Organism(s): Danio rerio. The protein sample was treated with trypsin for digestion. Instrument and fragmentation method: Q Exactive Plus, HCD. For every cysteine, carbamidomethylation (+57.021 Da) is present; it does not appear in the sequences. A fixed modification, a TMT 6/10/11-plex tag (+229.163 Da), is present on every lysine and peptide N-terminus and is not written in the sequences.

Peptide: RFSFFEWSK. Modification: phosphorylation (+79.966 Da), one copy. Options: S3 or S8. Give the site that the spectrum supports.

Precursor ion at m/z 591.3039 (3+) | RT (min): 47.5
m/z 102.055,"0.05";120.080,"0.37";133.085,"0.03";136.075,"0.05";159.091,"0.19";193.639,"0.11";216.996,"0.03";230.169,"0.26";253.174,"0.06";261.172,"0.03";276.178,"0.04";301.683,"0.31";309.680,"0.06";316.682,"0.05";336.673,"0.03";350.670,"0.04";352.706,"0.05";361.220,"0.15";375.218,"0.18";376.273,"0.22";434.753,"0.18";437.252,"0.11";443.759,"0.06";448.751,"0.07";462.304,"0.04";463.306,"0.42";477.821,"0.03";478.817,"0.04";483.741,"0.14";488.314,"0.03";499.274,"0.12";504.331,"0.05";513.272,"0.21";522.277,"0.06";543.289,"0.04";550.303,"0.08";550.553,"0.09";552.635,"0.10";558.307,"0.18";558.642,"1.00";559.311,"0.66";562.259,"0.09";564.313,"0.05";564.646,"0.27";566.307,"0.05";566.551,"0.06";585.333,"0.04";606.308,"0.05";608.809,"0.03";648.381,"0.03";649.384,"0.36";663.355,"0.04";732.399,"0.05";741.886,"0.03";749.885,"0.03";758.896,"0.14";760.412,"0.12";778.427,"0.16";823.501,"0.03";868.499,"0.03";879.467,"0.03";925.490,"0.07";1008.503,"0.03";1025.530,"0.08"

Fits S3, not S8: y2 at 463.306, y3 at 649.384 and y4 at 778.427. The site of modification is S3; the peptide is RFS(+79.97)FFEWSK.

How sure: very high
Assigned peaks: 558.642 precursor-H3PO4+++ | 463.306 y2 | 120.080 Imm-F | 649.384 y3 | 301.683 b3-H3PO4++ | 230.169 intact tag | 376.273 y1 | 513.272 b6-H3PO4++ | 159.091 Imm-W | 375.218 b4-H3PO4++ | 778.427 y4 | 760.412 y4-H2O | 193.639 b1++ | 562.259 b6++ | 1025.530 b6-H3PO4 | 448.751 b5-H3PO4++ | 925.490 y5 | 606.308 b7-H3PO4++ | 102.055 Imm-E | 316.682 y3-NH3++ | 350.670 b3++